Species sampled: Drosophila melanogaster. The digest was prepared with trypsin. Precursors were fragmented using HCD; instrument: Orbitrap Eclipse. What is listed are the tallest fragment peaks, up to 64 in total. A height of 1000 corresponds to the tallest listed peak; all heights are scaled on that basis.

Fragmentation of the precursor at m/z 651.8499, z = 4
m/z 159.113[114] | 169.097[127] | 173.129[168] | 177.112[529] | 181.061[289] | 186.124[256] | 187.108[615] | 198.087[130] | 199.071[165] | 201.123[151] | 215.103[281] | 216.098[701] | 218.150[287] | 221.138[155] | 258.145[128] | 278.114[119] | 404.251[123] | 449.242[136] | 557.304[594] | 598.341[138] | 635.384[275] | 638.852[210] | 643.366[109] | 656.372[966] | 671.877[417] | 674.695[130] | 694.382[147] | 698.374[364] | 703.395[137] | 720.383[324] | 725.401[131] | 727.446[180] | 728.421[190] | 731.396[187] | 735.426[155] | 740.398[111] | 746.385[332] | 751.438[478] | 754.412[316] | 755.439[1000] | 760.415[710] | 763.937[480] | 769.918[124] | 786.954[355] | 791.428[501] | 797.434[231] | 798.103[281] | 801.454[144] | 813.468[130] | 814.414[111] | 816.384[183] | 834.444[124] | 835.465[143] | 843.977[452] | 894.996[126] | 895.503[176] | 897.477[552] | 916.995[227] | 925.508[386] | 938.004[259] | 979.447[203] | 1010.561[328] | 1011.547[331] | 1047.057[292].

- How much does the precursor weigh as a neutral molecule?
  First m/z − 1.00728, then × 4: 2603.370 Da.

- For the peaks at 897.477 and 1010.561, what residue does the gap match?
  With a residue mass of 113.084, leucine or isoleucine (L/I) matches the gap of 113.084.

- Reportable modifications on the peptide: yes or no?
  Yes; carbamidomethylation on K14.

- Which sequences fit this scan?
  SQQSAGKEYVAIFK[Carbamidomethyl]LHGAVESVAK
ID confidence: strong

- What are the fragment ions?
  218.150	y2
159.113	y3^2
404.251	y4
703.395	y7
760.415	y8
897.477	y9
449.242	y9^2
1010.561	y10
598.341	y11^2
671.877	y12^2
728.421	y13^2
763.937	y14^2
813.468	y15^2
894.996	y16^2
725.401	y20^3
754.412	y21^3
216.098	b2
816.384	b8
979.447	b9
201.123	y2-NH3
258.145	y5-H2O^2
198.087	b2-H2O
199.071	b2-NH3
895.503	y16^2+i

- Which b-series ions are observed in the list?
  b2, b8 and b9.

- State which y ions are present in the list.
  y2, y3, y4, y7, y8, y9, y10, y11, y12, y13, y14, y15, y16, y20 and y21.

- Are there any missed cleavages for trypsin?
  Missed cleavages: 1; C-terminal to K7.

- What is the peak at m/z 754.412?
  m/z 754.412 corresponds to y21^3, i.e. the last 21 residues (SAGKEYVAIFKLHGAVESVAK), charge 3+.